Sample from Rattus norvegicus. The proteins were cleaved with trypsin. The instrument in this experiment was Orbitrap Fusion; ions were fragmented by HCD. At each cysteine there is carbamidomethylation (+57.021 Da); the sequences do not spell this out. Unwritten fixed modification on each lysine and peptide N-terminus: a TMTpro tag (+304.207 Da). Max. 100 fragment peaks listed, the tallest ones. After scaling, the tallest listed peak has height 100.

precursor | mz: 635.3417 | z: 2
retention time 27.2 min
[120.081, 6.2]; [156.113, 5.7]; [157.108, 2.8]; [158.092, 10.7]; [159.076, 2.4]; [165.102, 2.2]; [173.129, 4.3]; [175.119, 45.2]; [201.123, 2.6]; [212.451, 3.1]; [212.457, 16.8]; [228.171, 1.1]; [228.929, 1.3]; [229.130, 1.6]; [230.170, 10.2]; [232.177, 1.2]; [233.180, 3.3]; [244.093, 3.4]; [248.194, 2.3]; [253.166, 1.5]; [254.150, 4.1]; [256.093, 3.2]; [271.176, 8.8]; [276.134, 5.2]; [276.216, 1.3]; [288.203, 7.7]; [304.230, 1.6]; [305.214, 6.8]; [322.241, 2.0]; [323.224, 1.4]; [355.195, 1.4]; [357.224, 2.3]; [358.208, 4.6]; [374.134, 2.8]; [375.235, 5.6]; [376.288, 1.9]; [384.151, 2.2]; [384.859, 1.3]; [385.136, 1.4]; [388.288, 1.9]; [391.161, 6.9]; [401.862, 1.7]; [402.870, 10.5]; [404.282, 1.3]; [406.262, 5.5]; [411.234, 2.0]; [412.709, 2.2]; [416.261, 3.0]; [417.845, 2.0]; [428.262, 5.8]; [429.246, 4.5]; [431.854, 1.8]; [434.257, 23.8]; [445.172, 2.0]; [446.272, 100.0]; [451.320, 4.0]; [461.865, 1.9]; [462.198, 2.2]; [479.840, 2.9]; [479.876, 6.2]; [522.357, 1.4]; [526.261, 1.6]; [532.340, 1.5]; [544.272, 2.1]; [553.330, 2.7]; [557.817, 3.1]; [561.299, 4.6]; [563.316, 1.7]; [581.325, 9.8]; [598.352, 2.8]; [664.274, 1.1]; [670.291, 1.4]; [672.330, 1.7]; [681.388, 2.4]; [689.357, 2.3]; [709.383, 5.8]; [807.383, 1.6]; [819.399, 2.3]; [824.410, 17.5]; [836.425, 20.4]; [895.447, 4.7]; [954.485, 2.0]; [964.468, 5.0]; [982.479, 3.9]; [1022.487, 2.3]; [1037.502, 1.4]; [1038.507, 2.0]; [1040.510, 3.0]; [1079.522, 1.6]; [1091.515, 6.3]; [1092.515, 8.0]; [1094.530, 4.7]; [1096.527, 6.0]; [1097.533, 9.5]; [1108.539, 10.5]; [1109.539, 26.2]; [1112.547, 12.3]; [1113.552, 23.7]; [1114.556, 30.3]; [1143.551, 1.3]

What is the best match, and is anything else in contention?
1. EFQDASLR 99%

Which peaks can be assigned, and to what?
120.081 = immonium F | 157.108 = y(1)-H2O | 158.092 = y(1)-NH3 | 159.076 = internal AS | 173.129 = internal SL-CO | 175.119 = y(1) | 201.123 = internal SL | 244.093 = internal QD | 271.176 = y(2)-NH3 | 276.134 = internal FQ | 288.203 = y(2) | 305.214 = tag ion | 357.224 = y(3)-H2O | 358.208 = y(3)-NH3 | 375.235 = y(3) | 391.161 = internal FQD | 406.262 = a(1) | 428.262 = y(4)-H2O | 429.246 = y(4)-NH3 | 434.257 = b(1) | 446.272 = y(4) | 462.198 = internal FQDA | 544.272 = y(5)-NH3 | 553.330 = a(2) | 561.299 = y(5) | 563.316 = b(2)-H2O | 581.325 = b(2) | 672.330 = y(6)-NH3 | 681.388 = a(3) | 689.357 = y(6) | 709.383 = b(3) | 807.383 = b(4)-NH3 | 819.399 = y(7)-NH3 | 824.410 = b(4) | 836.425 = y(7) | 895.447 = b(5) | 954.485 = a(6) | 964.468 = b(6)-H2O | 982.479 = b(6)

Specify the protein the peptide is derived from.
TBC1 domain family member 1 (Tbc1d1, A0A8I5ZMX5), residues 243 to 250; number of other genes with the same peptide: 1.

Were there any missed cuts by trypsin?
No missed sites.

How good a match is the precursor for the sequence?
From the calculated m/z, 635.3416, an error of +0.2 ppm follows.

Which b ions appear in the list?
b1, b2, b3, b4, b5 and b6.